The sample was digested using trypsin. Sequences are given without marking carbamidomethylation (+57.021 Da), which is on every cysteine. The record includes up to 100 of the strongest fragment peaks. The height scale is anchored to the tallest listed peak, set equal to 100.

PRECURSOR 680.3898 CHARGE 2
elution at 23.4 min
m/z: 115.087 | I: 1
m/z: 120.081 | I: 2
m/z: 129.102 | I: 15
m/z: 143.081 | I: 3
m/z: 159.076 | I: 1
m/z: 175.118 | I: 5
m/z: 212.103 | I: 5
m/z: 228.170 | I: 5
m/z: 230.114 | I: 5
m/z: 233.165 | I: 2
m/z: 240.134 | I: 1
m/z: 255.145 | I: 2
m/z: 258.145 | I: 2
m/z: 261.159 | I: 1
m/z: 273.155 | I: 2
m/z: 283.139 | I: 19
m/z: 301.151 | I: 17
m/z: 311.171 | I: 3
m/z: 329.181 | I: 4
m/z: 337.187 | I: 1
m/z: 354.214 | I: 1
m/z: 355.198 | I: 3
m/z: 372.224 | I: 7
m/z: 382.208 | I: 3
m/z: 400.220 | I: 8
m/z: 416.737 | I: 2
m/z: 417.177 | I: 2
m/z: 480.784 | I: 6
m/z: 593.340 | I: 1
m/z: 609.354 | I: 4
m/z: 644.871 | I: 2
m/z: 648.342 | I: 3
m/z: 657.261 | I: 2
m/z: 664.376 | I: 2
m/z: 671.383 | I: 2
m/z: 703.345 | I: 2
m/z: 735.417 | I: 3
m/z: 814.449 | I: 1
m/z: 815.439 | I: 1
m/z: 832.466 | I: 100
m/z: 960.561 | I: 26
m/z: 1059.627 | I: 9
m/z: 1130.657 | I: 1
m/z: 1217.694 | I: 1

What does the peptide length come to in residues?
Residues: 14.

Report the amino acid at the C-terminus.
The residue is arginine (R).

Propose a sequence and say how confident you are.
AASAVKPAAATFVR
Confidence: 0.99

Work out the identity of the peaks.
115.087: a2; 120.081: imm. F; 143.081: b2; 159.076: internal-AS; 175.118: y1; 212.103: b3-H2O; 228.170: internal-VK; 230.114: b3; 240.134: internal-PAA; 258.145: internal-SAV; 273.155: a4; 283.139: b4-H2O; 301.151: b4; 311.171: internal-PAAA; 329.181: internal-ASAV; 372.224: a5; 382.208: b5-H2O; 400.220: b5; 416.737: y8²⁺; 480.784: y9²⁺; 593.340: y5; 609.354: y12²⁺; 644.871: y13²⁺; 664.376: y6; 671.383: p-H2O²⁺; 735.417: y7; 814.449: y8-H2O; 815.439: y8-NH3; 832.466: y8; 960.561: y9; 1059.627: y10; 1130.657: y11; 1217.694: y12

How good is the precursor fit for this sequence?
Compared with the calculated m/z (680.3908), the error amounts to -1.5 ppm.

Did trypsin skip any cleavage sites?
No missed sites.